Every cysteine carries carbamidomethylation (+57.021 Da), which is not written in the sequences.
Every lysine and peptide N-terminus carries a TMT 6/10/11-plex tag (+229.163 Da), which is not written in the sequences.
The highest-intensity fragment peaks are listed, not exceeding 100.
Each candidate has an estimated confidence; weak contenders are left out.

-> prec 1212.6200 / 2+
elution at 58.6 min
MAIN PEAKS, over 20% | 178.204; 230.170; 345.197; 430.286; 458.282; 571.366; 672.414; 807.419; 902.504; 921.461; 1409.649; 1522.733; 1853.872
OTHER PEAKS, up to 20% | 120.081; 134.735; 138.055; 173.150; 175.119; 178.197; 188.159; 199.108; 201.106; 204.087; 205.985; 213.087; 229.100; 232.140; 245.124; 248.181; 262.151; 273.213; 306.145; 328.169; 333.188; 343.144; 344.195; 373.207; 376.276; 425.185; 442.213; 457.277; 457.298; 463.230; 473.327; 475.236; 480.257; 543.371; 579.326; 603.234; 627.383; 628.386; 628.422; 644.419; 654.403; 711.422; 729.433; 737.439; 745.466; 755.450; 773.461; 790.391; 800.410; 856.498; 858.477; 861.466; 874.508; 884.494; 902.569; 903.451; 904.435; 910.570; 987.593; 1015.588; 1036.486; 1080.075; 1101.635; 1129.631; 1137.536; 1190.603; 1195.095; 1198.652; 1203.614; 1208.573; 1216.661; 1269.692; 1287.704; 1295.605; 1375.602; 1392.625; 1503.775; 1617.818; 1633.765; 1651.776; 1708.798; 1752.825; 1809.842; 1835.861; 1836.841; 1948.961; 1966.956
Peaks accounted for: imm. F 120.08 | y1 175.12 | internal-PM-28 201.11 | internal-PM 229.10 | intact tag 230.17 | y2-17 245.12 | y2 262.15 | internal-FAS 306.15 | internal-PMV 328.17 | y3 333.19 | internal-NPM 343.14 | b1 345.20 | a2 430.29 | internal-NPMV 442.21 | b2 458.28 | y4-17 463.23 | internal-PMVF 475.24 | y4 480.26 | a3 543.37 | b3 571.37 | y5 579.33 | a4 644.42 | b4-18 654.40 | b4 672.41 | a5 745.47 | b5-18 755.45 | b5 773.46 | y7-17 790.39 | y7 807.42 | a6 874.51 | b6-18 884.49 | b6 902.50 | y8-18 903.45 | y8-17 904.44 | y8 921.46 | a7 987.59 | b7 1015.59 | y9 1036.49 | a8 1101.64 | b8 1129.63 | y10 1137.54 | b9-18 1198.65 | precursor-18(2+) 1203.61 | y11 1208.57 | b9 1216.66 | b10-18 1269.69 | b10 1287.70 | y12 1295.61 | y13-17 1392.63 | y13 1409.65 | b12 1503.78 | y14 1522.73 | b13 1617.82 | y15-18 1633.77 | y15 1651.78 | y16 1752.83 | y17-18 1835.86 | y17-17 1836.84 | y17 1853.87 | y18-18 1948.96 | y18 1966.96
Matches:
- DIITTELNSATDNPMVFASR, almost certain, 99%
Formula: C101[13C]4H171N26[15N]O36S
Precursor error: +2.0 ppm
Share of listed intensity explained: 84%
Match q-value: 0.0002
Source protein: Histidine ammonia-lyase (Hal, P35492)
Species: Mus musculus
Stretches of unproven order: P14-M15

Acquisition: The biological source of the sample is Mus musculus. Sample conditions: run type: fraction series; material: liver; genotype: Hlcs floxed; time: 24 h fasted; tmt mix: eGFP-injected control and iCre-injected Hlcs liver knockout; fraction: 1. Proteolysis: trypsin. MS instrument: Orbitrap Fusion Lumos | fragmentation: HCD.